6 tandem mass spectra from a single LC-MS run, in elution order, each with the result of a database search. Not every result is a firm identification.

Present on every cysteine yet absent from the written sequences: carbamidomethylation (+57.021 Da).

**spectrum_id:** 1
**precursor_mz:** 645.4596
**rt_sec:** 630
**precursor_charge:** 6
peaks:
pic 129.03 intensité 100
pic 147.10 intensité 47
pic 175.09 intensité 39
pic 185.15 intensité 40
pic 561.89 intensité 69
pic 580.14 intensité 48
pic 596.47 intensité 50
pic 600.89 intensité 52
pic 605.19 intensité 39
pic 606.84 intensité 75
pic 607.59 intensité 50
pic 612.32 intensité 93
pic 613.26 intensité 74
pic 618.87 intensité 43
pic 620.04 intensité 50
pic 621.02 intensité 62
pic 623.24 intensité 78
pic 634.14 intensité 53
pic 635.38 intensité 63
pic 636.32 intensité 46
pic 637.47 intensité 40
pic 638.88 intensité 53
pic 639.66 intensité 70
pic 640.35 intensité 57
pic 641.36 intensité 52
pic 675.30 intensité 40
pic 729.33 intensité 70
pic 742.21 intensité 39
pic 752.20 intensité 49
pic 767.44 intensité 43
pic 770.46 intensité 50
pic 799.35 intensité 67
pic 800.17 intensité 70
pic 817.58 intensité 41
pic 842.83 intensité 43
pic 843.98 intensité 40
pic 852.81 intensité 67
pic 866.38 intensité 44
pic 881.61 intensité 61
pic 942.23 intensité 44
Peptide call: ESFHANNAALVASCSSSSNNHSHEEHVATNHASHVK, very likely
Elemental formula: C158H239N55O58S
Precursor mass error: -0.6 ppm
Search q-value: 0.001
Annotation:
  852.81 y23+++
  770.46 y21+++
  147.10 y1

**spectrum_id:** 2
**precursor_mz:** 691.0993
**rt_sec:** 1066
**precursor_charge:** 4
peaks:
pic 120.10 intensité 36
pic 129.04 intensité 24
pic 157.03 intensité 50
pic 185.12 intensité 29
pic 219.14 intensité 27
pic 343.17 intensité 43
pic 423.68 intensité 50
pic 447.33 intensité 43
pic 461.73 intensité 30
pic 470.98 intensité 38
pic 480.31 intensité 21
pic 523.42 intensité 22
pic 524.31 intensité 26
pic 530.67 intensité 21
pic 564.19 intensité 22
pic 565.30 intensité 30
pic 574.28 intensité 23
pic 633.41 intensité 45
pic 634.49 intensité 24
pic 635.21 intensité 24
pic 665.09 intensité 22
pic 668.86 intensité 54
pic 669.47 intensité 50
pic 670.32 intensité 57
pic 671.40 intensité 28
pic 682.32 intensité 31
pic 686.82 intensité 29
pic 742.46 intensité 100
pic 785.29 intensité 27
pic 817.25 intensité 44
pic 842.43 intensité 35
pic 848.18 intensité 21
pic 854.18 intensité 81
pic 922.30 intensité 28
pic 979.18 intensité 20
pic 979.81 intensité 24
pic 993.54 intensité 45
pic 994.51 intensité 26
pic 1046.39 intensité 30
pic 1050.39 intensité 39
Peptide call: SPQGVGHLGGSTSIFASQQHNSQLPAR, very likely
Elemental formula: C117H185N39O39
Precursor mass error: -0.4 ppm
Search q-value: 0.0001
Annotation:
  742.46 y13++
  668.86 y12++
  157.03 a2 or y1-H2O
  633.41 y11++
  993.54 y19++
  817.25 y24+++
  343.17 y3
  1050.39 y9 or y20++
  120.10 imm F
  842.43 y15++
  461.73 y8++
  1046.39 b21++
  185.12 b2
  686.82 prec-H2O++++
  922.30 y8
  785.29 y7
  635.21 a7
  574.28 b13-H2O++

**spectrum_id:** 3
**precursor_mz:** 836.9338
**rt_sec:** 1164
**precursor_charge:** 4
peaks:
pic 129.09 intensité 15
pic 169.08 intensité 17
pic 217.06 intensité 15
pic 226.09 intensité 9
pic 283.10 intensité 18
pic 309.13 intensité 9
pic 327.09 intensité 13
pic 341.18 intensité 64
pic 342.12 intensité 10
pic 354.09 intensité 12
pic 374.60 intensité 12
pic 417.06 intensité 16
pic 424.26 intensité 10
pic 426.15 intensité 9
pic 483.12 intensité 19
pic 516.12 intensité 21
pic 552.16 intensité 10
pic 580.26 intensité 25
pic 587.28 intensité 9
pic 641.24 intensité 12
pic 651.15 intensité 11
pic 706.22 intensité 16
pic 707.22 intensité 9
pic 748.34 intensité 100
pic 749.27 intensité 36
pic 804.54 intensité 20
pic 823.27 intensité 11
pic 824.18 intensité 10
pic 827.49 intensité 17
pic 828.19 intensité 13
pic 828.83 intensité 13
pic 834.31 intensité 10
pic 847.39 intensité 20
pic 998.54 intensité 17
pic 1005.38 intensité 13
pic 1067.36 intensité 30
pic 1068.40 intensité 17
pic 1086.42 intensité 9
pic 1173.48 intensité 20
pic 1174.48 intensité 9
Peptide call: SEEAVKPPTQPGQPAATPAGQEPASAVPAPAAPPK, very likely
Elemental formula: C147H234N40O49
Precursor mass error: +0.4 ppm
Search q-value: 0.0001
Annotation:
  748.34 y8
  341.18 y3
  749.27 y8 isotope
  1067.36 b10
  580.26 y6
  516.12 b5
  1173.48 y13
  847.39 y9
  483.12 y5
  1068.40 b10 isotope
  998.54 y22++
  417.06 b4
  129.09 y1-H2O
  217.06 b2
  828.83 y18++
  1005.38 y11
  374.60 y8++
  651.15 y7
  424.26 y9++
  226.09 y2-H2O
  1086.42 b22++
  587.28 y13++
  1174.48 y13 isotope

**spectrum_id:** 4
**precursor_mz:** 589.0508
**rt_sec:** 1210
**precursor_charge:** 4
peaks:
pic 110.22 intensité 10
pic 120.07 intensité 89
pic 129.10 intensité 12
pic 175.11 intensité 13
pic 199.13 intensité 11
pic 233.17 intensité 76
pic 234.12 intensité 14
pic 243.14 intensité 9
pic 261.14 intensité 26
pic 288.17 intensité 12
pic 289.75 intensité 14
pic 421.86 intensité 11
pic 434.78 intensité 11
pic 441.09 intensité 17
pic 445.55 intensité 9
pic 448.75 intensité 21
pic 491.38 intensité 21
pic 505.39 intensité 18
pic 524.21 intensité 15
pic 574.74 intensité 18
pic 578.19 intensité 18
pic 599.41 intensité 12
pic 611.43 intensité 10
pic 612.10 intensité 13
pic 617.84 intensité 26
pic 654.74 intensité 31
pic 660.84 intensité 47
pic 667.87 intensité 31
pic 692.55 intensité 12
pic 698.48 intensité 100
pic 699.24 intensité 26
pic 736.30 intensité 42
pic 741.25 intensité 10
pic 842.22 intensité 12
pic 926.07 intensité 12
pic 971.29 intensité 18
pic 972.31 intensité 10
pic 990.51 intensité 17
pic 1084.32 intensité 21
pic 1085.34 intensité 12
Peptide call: FLIEEHLHHIIETYHHER, near certain
Elemental formula: C108H157N31O29
Precursor mass error: -1.0 ppm
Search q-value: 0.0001
Annotation:
  698.48 y16+++
  120.07 imm F
  233.17 a2
  660.84 y15+++
  736.30 y11++ or y17+++
  667.87 y10++
  261.14 b2
  617.84 y14+++
  491.38 y11+++
  1084.32 y8
  578.19 y4
  574.74 y13+++
  971.29 y7
  441.09 y3
  990.51 y15++
  289.75 y4++
  175.11 y1
  926.07 y14++
  1085.34 y8 isotope
  842.22 y6
  599.41 y9++
  421.86 y6++
  972.31 y7 isotope
  110.22 imm H
  741.25 y5
  243.14 b2-H2O
  445.55 y10+++

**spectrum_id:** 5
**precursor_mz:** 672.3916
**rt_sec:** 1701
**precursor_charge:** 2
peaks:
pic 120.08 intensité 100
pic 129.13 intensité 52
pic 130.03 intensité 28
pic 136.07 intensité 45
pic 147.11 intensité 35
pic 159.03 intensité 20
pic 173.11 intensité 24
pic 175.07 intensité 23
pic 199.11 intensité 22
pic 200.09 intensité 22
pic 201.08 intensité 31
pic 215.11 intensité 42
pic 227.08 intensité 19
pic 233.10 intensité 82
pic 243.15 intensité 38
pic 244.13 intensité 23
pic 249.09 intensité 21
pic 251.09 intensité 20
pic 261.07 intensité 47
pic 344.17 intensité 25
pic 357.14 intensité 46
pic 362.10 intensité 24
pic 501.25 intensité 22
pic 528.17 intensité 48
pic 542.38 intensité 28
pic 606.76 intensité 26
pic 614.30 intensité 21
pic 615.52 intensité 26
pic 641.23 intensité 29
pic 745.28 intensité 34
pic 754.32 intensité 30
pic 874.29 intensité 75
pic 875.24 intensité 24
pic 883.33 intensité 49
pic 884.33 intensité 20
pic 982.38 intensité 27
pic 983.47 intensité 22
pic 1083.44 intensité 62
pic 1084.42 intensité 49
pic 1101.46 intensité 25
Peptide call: IFTVEILHMIK, near certain
Elemental formula: C64H106N14O15S
Precursor mass error: +0.3 ppm
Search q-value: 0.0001
Annotation:
  120.08 imm F
  233.10 a2
  1083.44 y9
  883.33 y7
  528.17 y4
  261.07 b2
  147.11 y1
  754.32 y6
  641.23 y5
  542.38 y9++
  982.38 y8
  606.76 y10-H2O++
  344.17 b3-H2O
  362.10 b3
  884.33 y7 isotope

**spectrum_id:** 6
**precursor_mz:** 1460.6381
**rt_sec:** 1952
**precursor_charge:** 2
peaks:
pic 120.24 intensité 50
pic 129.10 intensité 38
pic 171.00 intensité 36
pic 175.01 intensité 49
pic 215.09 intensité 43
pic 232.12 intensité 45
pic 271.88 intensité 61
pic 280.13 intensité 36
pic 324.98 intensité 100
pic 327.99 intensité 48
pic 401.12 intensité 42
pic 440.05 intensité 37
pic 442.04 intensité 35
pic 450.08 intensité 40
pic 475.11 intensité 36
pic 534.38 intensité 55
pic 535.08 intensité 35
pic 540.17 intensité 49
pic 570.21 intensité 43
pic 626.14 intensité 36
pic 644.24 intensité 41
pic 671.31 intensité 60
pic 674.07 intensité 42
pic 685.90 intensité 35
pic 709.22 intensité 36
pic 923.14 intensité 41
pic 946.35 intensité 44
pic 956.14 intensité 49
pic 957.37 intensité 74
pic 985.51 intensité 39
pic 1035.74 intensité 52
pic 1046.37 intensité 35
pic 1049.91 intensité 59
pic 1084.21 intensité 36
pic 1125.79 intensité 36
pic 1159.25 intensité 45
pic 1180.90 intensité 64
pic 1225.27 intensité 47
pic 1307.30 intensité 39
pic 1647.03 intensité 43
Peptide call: FQAPVQPGSMDSEAGIFAMCFDQSGSR, toss-up
Annotation:
  671.31 b6
  534.38 y5
  956.14 y8
  175.01 y1
  1125.79 y21++

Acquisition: Species listed for the study: Drosophila melanogaster and Homo sapiens. Sample details: strain: S2. Digestion protease: trypsin. The mass spectrometer used for acquisition was Orbitrap Fusion. The fragment scans are low resolution (about ±0.5 m/z).